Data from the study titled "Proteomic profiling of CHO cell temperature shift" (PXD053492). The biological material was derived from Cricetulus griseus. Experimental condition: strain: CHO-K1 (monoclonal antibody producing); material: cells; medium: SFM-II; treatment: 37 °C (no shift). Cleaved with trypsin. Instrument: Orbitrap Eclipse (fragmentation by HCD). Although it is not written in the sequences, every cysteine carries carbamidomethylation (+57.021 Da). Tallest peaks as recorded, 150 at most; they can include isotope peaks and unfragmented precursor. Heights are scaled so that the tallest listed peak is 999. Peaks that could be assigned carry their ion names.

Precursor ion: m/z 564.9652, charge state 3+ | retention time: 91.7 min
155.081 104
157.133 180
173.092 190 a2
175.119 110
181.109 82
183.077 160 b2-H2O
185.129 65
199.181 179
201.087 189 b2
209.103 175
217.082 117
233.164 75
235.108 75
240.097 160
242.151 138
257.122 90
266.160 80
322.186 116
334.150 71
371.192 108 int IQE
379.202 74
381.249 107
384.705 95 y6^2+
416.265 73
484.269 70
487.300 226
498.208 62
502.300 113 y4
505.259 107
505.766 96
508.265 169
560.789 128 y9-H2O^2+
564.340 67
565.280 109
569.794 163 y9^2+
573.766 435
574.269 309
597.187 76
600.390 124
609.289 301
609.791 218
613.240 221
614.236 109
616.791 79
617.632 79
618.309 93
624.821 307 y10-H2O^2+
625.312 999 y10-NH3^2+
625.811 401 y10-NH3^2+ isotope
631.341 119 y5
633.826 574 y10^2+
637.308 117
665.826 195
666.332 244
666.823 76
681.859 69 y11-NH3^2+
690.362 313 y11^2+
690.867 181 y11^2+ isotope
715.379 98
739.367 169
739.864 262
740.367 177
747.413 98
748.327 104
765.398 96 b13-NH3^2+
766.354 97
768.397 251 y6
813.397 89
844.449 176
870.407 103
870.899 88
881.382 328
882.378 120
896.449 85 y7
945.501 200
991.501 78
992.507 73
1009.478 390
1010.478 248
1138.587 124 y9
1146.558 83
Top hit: EALIQELQHELNQK - very high, 99%
Elemental formula: C73H121N21O25
Monoisotopic mass: 1691.8842 Da
Matched intensity: 35%
Bonds covered: 8 of 13
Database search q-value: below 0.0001
Neutral mass: 1691.874 Da
Probably mixed in: ALTDELAALGR/2 at m/z 565.31, with y1 = 175.12, b2 = 185.13, y4 = 416.27, y5 = 487.30, y8 = 844.45, y9 = 945.50